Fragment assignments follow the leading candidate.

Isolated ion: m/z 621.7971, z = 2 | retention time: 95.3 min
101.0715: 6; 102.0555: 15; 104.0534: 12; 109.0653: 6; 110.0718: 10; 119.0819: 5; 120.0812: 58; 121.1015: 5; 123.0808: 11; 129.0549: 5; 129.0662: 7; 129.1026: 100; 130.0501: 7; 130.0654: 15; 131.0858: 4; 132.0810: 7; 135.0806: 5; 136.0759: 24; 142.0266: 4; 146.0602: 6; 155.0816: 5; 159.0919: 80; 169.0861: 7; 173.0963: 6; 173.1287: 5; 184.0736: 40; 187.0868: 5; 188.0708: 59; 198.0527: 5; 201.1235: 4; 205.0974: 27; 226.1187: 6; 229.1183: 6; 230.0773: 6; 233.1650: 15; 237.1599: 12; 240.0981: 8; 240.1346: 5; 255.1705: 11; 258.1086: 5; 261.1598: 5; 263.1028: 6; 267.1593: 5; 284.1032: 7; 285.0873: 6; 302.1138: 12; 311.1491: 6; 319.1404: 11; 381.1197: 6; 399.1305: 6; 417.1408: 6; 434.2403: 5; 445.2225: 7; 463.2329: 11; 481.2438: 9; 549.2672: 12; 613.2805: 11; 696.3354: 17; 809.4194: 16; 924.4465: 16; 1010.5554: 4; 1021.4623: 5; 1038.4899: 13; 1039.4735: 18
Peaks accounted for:
ion	m/z
immonium F	120.0812
immonium W	159.0919
y(1)-H2O	187.0868
y(1)	205.0974
y(2)-NH3	302.1138
y(2)	319.1404
y(3)-NH3	417.1408
b(4)	434.2403
b(5)	549.2672
prec-NH3(2+)	613.2805
b(6)	696.3354
b(7)	809.4194
b(8)	924.4465
b(9)-NH3	1021.4623
b(9)	1038.4899
Suggested sequence: KTGFDFLDNW
P(correct): 99%
Monoisotopic mass: 1241.5717 Da | Organism: Mus musculus | Stretches of unproven order: K1-F4

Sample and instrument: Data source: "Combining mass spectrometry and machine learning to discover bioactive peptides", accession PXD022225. The sample comes from Mus musculus. Sample details: material: brain; strain: C57BL/KS; genotype: Lepr db/+; health: lean control; time: age 15 weeks. There was no protease digestion in this experiment. Fragmentation by HCD.